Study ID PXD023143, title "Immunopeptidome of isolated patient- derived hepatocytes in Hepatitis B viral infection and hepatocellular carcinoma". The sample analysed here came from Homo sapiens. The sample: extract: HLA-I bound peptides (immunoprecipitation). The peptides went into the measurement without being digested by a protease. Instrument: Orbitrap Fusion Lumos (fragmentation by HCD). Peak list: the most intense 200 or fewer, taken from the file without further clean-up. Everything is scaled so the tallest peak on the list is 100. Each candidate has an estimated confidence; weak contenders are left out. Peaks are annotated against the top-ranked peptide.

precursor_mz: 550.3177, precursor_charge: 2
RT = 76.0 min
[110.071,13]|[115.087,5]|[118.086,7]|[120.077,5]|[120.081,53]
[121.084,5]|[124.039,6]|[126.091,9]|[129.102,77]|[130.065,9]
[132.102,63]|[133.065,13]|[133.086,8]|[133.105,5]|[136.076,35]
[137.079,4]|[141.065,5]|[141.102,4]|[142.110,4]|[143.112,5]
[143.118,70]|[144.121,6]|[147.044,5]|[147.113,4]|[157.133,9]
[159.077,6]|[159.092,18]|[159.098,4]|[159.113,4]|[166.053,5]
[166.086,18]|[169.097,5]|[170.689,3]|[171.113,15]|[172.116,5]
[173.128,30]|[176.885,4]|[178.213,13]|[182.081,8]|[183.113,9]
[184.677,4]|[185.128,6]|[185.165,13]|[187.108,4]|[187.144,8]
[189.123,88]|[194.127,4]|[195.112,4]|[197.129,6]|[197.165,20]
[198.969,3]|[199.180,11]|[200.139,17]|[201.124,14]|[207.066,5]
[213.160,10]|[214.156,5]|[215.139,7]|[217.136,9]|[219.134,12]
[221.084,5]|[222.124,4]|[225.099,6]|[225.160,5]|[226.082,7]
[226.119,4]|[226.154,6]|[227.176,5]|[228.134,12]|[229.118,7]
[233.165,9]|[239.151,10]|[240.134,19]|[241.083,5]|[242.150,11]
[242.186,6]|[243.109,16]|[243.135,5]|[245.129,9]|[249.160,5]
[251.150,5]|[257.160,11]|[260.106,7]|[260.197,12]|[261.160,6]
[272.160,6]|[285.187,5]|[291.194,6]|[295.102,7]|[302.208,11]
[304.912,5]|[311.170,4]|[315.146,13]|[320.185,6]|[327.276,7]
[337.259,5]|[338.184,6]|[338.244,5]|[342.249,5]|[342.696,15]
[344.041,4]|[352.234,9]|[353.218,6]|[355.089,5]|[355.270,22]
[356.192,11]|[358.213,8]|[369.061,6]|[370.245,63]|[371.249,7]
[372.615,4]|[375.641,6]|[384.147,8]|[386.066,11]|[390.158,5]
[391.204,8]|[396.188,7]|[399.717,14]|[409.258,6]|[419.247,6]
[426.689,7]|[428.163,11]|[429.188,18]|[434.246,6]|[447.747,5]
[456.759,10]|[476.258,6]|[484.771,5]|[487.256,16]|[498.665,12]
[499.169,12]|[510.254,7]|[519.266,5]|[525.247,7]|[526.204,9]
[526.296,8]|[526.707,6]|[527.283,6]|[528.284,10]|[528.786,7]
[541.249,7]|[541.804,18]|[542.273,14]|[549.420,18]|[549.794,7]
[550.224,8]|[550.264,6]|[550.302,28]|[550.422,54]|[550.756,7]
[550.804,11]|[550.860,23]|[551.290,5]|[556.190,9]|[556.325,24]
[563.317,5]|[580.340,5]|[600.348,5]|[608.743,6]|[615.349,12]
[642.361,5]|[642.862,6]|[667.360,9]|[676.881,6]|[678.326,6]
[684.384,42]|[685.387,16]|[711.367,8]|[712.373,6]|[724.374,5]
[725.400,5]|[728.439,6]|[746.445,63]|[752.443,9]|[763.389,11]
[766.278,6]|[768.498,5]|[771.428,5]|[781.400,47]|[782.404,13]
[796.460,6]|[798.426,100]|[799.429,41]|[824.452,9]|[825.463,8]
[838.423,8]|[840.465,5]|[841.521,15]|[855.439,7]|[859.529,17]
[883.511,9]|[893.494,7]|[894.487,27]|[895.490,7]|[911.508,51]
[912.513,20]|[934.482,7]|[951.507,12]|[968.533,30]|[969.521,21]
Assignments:
- y1 +L, 132.102
- y2 +G, 189.123
- y3 +L, 302.208
- b2 +KQ, 257.160
- b3 +I, 370.245
- b4 +W, 556.325
- b5 +Q, 684.384
- b5 2+, 342.696
- b6 +N, 798.426
- b6 2+, 399.717
- b7 +L, 911.508
- b8 +G, 968.533
- b8 2+, 484.771
- y2-H2O, 171.113
- y5-NH3, 527.283
- b2-H2O, 239.151
- b2-NH3, 240.134
- b3-H2O, 352.234
- b3-NH3, 353.218
- b5-NH3, 667.360
- b6-NH3, 781.400
- b6-NH3 2+, 391.204
- b7-H2O, 893.494
- b7-NH3, 894.487
- b7-NH3 2+, 447.747
- b8-NH3, 951.507
- b8-NH3 2+, 476.258
- a3, 342.249
- a7, 883.511
- prec-NH3 2+, 541.804
- QNL internal, 356.192
- WQN internal, 429.188
- IWQN internal, 542.273
- imm(W), 159.092
- y1 13C, 133.105
- b3 13C, 371.249
- b5 13C, 685.387
- b6-NH3 13C, 782.404
- b6 13C, 799.429
- b7-NH3 13C, 895.490
- b7 13C, 912.513
Proposed peptide: KQIWQNLGL
Conf.: very strong
Molecular formula: C51H82N14O13
Intensity explained: 37%
Cleavages seen: 7 of 8
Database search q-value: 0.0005